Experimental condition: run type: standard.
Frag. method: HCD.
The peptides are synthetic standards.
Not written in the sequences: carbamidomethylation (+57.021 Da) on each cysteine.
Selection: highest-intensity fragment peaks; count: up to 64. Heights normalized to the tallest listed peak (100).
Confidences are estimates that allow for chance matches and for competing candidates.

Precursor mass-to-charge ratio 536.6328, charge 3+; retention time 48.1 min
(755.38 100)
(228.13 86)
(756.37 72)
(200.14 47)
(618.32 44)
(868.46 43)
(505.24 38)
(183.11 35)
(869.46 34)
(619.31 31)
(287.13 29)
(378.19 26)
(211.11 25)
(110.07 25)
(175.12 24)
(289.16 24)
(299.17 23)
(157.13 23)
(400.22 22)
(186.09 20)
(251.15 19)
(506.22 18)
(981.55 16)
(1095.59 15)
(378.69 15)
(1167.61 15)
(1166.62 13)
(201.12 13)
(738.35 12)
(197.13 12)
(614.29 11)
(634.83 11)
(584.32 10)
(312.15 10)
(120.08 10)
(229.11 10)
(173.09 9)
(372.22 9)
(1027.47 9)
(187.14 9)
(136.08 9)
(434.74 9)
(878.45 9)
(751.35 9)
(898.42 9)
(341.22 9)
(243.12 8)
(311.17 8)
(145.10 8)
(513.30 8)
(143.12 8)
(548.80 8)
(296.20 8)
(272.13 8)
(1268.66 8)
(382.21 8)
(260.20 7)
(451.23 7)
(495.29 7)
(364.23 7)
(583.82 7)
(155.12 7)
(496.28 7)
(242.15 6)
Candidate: INLTANLIHLSENR
Posterior probability: 99%
Competing matches: none found
PTMs: none
Chemical formula: C69H118N22O22
Calculated mass: 1606.8791 Da
Intensity explained: 65%
Observed mass: 1606.877 Da
Stretches of unproven order: I1-N2, S11-E12
Peaks accounted for: 175.12 [y1 +R]; 289.16 [y2 +N]; 505.24 [y4 +SE]; 618.32 [y5 +L]; 755.38 [y6 +H]; 378.19 [y6^2]; 868.46 [y7 +I]; 434.74 [y7^2]; 981.55 [y8 +L]; 1095.59 [y9 +N]; 1166.62 [y10 +A]; 583.82 [y10^2]; 228.13 [b2 +IN]; 341.22 [b3 +L]; 513.30 [b5 +TA]; 272.13 [y2-NH3]; 738.35 [y6-NH3]; 211.11 [b2-NH3]; 495.29 [b5-H2O]; 496.28 [b5-NH3]; 200.14 [a2]; 145.10 [int TA-CO]; 173.09 [int TA]; 183.11 [int LS-H2O]; 186.09 [int AN]; 201.12 [int LS]; 251.15 [int IH]; 287.13 [int TAN]; 299.17 [int ANL]; 364.23 [int LIH]; 400.22 [int NLTA]; 110.07 [immonium H]